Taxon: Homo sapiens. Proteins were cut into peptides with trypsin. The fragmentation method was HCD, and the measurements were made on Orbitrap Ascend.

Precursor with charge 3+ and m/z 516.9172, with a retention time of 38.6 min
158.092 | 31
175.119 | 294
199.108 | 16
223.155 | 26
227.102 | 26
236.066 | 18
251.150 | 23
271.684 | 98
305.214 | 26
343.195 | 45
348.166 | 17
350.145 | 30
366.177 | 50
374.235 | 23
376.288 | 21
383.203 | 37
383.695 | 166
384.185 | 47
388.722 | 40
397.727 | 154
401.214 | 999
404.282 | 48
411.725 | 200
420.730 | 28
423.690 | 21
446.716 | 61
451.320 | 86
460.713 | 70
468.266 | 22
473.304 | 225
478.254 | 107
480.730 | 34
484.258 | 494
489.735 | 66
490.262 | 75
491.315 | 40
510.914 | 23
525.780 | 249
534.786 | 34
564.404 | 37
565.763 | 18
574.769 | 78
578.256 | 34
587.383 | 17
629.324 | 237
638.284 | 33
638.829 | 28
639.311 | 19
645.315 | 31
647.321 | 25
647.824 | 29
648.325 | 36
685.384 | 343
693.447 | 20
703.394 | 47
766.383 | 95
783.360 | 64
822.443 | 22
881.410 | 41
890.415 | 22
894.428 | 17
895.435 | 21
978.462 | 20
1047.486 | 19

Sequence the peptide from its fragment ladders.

For precursor m/z 516.9172 and charge 3+: neutral mass 1547.730 Da.

y series, read from the C-terminus, starting from water plus a proton (19.018):
y1 175.119: +156.101 = R
y3 401.214: +226.095 = a gap that fits E + P (order open)
y5 629.324: +228.110 = a gap that fits D + L/I, or E + V, or M + P (order open)
y6 766.383: +137.059 = H
y7 881.410: +115.027 = D
y8 978.462: +97.052 = P
The last y ion falls 570.28 short of MH+, which corresponds to residues left unassigned

b fragments, read from the N-terminus, starting with one proton (1.007):
b1 404.282: +403.275 = V with the terminal +304.21
b ion 783.360: +379.078 = residues left unassigned

The complement of y 978.462 lies 167.00 from b 404.282: S(+79.97)

Result: [+304.2071]-VS[+79.9663]PDH[gap 228.110][gap 226.095]R, incomplete where a mass is shown.

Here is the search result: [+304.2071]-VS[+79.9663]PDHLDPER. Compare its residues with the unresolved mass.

228.110 = LD (calculated 228.111)
226.095 = PE (calculated 226.095)
Peptide mass: 1547.731 Da (calculated).

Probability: 99%
Matched peaks:
m/z 158.092: y1-NH3+
m/z 175.119: y1+
m/z 199.108: internal-PE-CO
m/z 223.155: internal-HL-CO
m/z 227.102: internal-PE
m/z 251.150: internal-HL
m/z 305.214: tag ion
m/z 350.145: internal-PDH
m/z 366.177: internal-DHL
m/z 376.288: a1+
m/z 383.203: y3-H2O+
m/z 383.695: y6++
m/z 384.185: y3-NH3+
m/z 401.214: y3+
m/z 404.282: b1+
m/z 411.725: b5-H3PO4++
m/z 460.713: b5++
m/z 468.266: b6-H3PO4++
m/z 473.304: b2-H3PO4+
m/z 480.730: y8-H2O++
m/z 484.258: precursor-H3PO4+++
m/z 489.735: y8++
m/z 510.914: precursor-H2O+++
m/z 525.780: b7-H3PO4++
m/z 565.763: b7-H2O++
m/z 574.769: b7++
m/z 578.256: internal-PDHLD
m/z 629.324: y5+
m/z 638.829: b9-H3PO4++
m/z 685.384: b4-H3PO4+
m/z 766.383: y6+
m/z 783.360: b4+
m/z 822.443: b5-H3PO4+
m/z 881.410: y7+
m/z 978.462: y8+
m/z 1047.486: y9-H3PO4+